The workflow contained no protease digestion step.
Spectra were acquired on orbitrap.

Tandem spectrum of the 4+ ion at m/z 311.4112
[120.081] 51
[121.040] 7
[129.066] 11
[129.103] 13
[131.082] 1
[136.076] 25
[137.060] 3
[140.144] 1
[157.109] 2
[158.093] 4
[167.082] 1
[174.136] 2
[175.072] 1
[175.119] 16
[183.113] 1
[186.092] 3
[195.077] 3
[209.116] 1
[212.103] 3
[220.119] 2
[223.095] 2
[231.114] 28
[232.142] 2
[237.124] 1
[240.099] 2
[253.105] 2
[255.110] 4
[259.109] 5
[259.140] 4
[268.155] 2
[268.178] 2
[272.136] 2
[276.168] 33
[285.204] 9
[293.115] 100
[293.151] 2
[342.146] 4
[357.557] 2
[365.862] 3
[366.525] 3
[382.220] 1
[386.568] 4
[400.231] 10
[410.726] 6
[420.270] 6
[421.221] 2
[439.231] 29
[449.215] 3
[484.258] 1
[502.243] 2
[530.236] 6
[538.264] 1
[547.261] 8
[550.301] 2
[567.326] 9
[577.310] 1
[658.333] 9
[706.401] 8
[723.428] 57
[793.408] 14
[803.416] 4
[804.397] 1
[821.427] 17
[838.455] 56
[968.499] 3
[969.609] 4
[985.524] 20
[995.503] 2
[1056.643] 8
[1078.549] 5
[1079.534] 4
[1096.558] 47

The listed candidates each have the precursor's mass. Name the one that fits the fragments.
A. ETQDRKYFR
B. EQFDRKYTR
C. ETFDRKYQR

Option: B; peptide: EQFDRKYTR. b and y ions with a match: 1 for A, 9 for B and 1 for C.

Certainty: near certain
Peak labels: 723.428: y5, 838.455: y6, 120.081: F immonium, 1096.558: y8-NH3, 276.168: y2, 439.231: y3, 136.076: Y immonium, 985.524: y7, 821.427: y6-NH3, 175.119: y1, 400.231: internal-DRK, 567.326: y4, 285.204: internal-RK, 547.261: internal-QFDR, 706.401: y5-NH3, 410.726: y6-H2O^2+, 158.093: y1-NH3, 259.140: y2-NH3, 968.499: y7-NH3, 157.109: y1-H2O, 272.136: internal-DR, 421.221: y3-H2O, 220.119: y3^2+, 550.301: y4-NH3, 240.099: b2-H2O, 804.397: b6, 484.258: y7-H2O^2+